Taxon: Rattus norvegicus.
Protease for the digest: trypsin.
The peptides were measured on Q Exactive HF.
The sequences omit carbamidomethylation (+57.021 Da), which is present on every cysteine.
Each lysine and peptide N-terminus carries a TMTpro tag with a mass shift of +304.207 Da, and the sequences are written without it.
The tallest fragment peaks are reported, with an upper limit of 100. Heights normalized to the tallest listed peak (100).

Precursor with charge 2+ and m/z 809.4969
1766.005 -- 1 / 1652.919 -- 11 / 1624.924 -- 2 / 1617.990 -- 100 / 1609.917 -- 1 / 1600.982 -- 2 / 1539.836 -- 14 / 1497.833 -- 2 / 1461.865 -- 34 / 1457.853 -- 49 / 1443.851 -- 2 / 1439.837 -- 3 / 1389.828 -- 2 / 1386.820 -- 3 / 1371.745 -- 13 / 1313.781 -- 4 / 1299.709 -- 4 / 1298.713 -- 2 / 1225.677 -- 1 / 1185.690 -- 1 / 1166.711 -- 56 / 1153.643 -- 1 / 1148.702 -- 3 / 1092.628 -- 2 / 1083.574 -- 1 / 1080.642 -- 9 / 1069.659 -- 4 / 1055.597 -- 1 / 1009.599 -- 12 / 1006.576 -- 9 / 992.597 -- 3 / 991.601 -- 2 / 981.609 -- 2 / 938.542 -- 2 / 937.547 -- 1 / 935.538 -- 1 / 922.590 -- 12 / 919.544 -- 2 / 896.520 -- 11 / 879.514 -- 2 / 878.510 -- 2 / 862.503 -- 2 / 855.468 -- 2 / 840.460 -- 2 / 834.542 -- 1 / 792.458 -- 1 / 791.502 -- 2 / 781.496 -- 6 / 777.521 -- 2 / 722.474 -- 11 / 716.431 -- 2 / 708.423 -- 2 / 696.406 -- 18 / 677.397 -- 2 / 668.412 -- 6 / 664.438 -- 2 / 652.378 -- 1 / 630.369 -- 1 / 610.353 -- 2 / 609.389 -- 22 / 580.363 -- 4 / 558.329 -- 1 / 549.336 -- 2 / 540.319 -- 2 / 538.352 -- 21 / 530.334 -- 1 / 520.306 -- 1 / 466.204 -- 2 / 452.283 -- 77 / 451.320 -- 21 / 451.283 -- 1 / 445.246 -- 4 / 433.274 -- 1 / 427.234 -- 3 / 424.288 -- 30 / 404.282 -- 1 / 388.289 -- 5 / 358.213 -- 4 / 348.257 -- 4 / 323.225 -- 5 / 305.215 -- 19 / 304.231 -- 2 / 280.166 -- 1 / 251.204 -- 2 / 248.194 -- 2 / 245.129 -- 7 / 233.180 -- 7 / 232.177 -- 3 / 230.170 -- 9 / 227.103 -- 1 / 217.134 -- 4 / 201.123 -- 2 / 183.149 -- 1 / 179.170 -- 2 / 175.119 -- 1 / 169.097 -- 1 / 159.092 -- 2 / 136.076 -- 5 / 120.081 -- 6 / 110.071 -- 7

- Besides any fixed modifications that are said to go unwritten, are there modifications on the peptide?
  No, nothing to report.

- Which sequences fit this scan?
  FPFISLASK (confident)

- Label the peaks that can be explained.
  imm(F) 120.081, int. IS 201.123, int. PF-CO 217.134, int. PF 245.129, tag ion 305.215, int. PFI 358.213, a_1 424.288, int. PFIS 445.246, y_1 451.320, b_1 452.283, y_2 538.352, b_2 549.336, int. PFISL 558.329, y_3 609.389, a_3 668.412, b_3 696.406, y_4 722.474, y_5-H2O 791.502, b_5-H2O 878.510, b_5 896.520, y_6 922.590, a_6 981.609, b_6-H2O 991.601, b_6 1009.599, y_7 1069.659, b_7 1080.642, y_8-H2O 1148.702, y_8 1166.711, precursor 1617.990